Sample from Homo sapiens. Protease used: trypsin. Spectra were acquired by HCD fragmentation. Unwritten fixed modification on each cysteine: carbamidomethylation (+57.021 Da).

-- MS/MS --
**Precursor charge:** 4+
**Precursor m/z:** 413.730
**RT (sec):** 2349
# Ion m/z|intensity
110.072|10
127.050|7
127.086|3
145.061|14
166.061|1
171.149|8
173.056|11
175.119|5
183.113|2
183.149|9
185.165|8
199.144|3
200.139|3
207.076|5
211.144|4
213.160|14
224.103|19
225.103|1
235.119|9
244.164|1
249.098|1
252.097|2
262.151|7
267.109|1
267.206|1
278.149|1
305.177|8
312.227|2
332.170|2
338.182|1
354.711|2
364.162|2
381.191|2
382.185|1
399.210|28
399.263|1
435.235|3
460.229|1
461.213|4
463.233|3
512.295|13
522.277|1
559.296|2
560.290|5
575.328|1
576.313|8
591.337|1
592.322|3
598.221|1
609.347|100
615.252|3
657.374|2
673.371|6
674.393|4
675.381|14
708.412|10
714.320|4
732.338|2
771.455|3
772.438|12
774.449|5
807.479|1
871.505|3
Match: DGPPHQ[+0.9840]VLVVPLHSR [80%]; or DGPPHQVLVVPLHSR selected as M+1 [20%]
Protein: Pre-rRNA-processing protein TSR1 homolog (TSR1, Q2NL82)
Interpreted peaks (top candidate): 175.119: y1; 262.151: y2; 399.210: y3; 512.295: y4; 609.347: y5; 305.177: y5(2+); 708.412: y6; 354.711: y6(2+); 807.479: y7; 173.056: b2; 732.338: b7; 522.277: b10(2+); 382.185: y3-NH3; 591.337: y5-H2O; 592.322: y5-NH3; 252.097: b3-H2O; 615.252: b6-H2O; 714.320: b7-H2O; 145.061: a2; 171.149: int VV-CO; 183.149: int PL-CO; 185.165: int VL-CO; 199.144: int VV; 211.144: int PL; 213.160: int VL; 235.119: int PH; 267.109: int HQ[+0.9840]; 312.227: int VLV; 332.170: int PPH; 338.182: int LHS; 364.162: int PHQ[+0.9840]; 435.235: int PLHS; 461.213: int PPHQ[+0.9840]; 463.233: int PHQ[+0.9840]V; 576.313: int PHQ[+0.9840]VL; 673.371: int PPHQ[+0.9840]VL; 675.381: int PHQ[+0.9840]VLV; 110.072: imm(H)